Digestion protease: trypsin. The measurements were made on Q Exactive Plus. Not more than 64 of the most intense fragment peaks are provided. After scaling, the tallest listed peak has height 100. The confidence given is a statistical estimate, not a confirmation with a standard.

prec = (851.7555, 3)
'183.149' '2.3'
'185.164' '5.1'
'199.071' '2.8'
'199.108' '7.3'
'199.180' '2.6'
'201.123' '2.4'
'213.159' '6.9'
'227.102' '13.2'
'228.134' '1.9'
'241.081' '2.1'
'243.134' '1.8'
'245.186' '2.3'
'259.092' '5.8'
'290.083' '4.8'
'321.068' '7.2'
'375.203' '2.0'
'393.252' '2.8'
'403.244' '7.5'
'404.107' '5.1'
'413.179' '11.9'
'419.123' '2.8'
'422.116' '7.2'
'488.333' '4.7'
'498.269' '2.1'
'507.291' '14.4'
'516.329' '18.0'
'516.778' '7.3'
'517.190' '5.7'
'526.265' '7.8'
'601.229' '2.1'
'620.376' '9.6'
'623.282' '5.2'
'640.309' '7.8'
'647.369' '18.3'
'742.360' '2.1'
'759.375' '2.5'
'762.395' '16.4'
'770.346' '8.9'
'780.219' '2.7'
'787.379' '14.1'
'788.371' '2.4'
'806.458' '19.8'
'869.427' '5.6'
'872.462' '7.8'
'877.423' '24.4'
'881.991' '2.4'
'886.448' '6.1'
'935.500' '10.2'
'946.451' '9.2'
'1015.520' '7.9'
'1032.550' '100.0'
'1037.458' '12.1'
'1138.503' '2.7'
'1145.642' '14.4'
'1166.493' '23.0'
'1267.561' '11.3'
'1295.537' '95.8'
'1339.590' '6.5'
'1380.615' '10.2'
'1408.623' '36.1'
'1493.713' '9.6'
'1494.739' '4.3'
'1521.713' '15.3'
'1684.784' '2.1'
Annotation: 393.252 is y3 +FVK, 507.291 is y4 +N, 620.376 is y5 +L, 806.458 is y6 +W, 935.500 is y7 +E, 1032.550 is y8 +P, 516.778 is y8^2+, 1145.642 is y9 +I, 403.244 is b3 +RVF, 516.329 is b4 +I, 647.369 is b5 +M, 762.395 is b6 +D, 877.423 is b7 +D, 1037.458 is b8 +C(cam), 1166.493 is b9 +E, 1295.537 is b10 +E, 1408.623 is b11 +I, 1521.713 is b12 +I, 1015.520 is y8-NH3, 488.333 is a4, 1138.503 is a9, 1493.713 is a12, 199.108 is internal PE-CO, 227.102 is internal PE, 228.134 is internal LN, 241.081 is internal EE-H2O, 243.134 is internal EI, 259.092 is internal EE, 375.203 is internal LNF, 413.179 is internal PEW, 419.123 is internal C(cam)EE, 526.265 is internal IPEW, 640.309 is internal PEWLN, 787.379 is internal PEWLNF
Putative IDs: {"RVFIMDDC(cam)EEIIPEWLNFVK": "confident, 99%"}
Formula: C117H177N27O33S2
Monoisotopic mass: 2552.2444 Da
Intensity explained: 79%
Backbone bonds with an ion: 15 of 19
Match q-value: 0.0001
Residues whose order the peaks leave open: R1-F3, F18-K20